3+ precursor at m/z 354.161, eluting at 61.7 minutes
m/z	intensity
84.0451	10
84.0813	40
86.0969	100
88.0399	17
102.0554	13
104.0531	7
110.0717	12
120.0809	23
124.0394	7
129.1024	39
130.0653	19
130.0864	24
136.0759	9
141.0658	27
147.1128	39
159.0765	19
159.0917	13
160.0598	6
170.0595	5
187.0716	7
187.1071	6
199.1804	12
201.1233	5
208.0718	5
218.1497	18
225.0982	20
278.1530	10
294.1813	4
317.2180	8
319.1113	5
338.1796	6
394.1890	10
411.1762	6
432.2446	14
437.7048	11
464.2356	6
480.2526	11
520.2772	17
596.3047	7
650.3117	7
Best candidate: GESHWWMK [0.99]
Modified residues: none
Share of listed intensity explained: 44%
From protein: E3 ubiquitin-protein ligase MYCBP2 (MYCBP2, O75592)
Residues: 4157-4164
Organism: Homo sapiens
Assignments: 84.0451: imm(E-H2O) | 84.0813: imm(K-NH3) | 102.0554: imm(E) | 104.0531: imm(M) | 110.0717: imm(H) | 129.1024: y1-H2O | 130.0864: y1-NH3 | 147.1128: y1 | 159.0765: a2 | 159.0917: imm(W) | 187.0716: b2 | 278.1530: y2 | 394.1890: y5^2 | 411.1762: int. SHW | 437.7048: y6^2 | 464.2356: y3 | 650.3117: y4

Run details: Organism: Homo sapiens. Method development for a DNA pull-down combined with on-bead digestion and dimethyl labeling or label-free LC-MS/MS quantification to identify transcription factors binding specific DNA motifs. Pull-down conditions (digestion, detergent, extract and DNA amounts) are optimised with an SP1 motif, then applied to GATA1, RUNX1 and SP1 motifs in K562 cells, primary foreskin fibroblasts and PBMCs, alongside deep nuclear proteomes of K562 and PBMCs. The sample: material: peripheral blood mononuclear cell nuclear extract; treatment: none (nuclear proteome); extract: nuclear extract, FASP digest; method: label-free, SAX fractionation; fraction: SAX pH 6. The protease here was trypsin. Spectra were acquired by HCD fragmentation.